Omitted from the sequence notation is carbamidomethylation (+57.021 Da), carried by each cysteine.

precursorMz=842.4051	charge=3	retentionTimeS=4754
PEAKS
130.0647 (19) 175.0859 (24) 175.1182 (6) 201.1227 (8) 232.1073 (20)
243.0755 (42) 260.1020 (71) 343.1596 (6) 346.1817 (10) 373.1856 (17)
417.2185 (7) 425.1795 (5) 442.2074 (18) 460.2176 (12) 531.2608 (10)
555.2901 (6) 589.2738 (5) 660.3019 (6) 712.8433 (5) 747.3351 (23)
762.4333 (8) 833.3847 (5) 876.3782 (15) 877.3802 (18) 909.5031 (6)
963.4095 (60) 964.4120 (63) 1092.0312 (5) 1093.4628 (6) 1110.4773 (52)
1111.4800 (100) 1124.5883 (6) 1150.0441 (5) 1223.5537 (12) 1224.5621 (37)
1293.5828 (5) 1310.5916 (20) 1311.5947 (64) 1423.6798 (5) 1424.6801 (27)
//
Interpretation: INDPDANNDPTLVNTFTASSAVVK with a sodium ion in place of a proton (+21.982 Da); the site is not settled (0.40)
Identified fragments: 343.1596 is b3, 762.4333 is y8, 909.5031 is y9, 1092.0312 is y21^2, 1124.5883 is y11

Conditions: Derived from Nitrososphaera viennensis EN76. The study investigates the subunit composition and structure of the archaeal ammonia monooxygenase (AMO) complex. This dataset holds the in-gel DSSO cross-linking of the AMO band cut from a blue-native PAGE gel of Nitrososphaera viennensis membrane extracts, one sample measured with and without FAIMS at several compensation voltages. Conditions of this sample: strain: EN76; material: membrane protein complex (ammonia monooxygenase band); treatment: DSSO cross-linking; medium: freshwater medium with ammonium chloride and pyruvate, continuous culture; extract: DDM membrane extract, BN-PAGE band 7. The protease used was trypsin. Spectra were acquired by HCD fragmentation; the instrument was Q Exactive HF.